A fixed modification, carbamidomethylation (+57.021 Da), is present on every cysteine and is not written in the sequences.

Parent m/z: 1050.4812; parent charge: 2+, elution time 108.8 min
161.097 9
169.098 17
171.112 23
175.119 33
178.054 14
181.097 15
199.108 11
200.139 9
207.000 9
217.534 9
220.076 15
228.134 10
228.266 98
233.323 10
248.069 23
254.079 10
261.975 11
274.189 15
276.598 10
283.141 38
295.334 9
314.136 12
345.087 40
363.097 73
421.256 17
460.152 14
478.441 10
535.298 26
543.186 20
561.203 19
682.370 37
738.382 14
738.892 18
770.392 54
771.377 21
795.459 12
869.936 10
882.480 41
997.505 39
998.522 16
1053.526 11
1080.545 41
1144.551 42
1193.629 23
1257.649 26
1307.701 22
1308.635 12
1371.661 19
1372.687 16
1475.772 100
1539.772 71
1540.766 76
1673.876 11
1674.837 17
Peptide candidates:
  CSDPTPANIM[+15.9949]DSIFNFVR, 0.99
Monoisotopic mass: 2098.9452 Da
Precursor mass error: +1.3 ppm
Share of listed intensity explained: 74%
Backbone bonds with an ion: 15 of 17
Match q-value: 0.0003
Observed mass: 2098.948 Da
Fragment annotation: 169.098 (internal PA) | 171.112 (internal PT-CO) | 175.119 (y1+) | 181.097 (internal PT-H2O) | 199.108 (internal PT) | 200.139 (internal NI-CO) | 220.076 (a2+) | 228.134 (internal NI) | 248.069 (b2+) | 274.189 (y2+) | 283.141 (internal PAN) | 314.136 (internal DPT) | 345.087 (b3-H2O+) | 363.097 (b3+) | 421.256 (y3+) | 460.152 (b4+) | 535.298 (y4+) | 543.186 (b5-H2O+) | 561.203 (b5+) | 682.370 (y5+) | 770.392 (y13++) | 795.459 (y6+) | 882.480 (y7+) | 997.505 (y8+) | 1080.545 (y9-CH4SO+) | 1144.551 (y9+) | 1193.629 (y10-CH4SO+) | 1257.649 (y10+) | 1371.661 (y11+) | 1475.772 (y13-CH4SO+) | 1539.772 (y13+) | 1540.766 (y13+ iso1) | 1673.876 (y15-CH4SO+)

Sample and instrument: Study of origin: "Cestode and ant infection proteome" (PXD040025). Organism: Temnothorax nylanderi. Enzyme: trypsin. The instrument was Q Exactive HF, and the fragmentation method was HCD.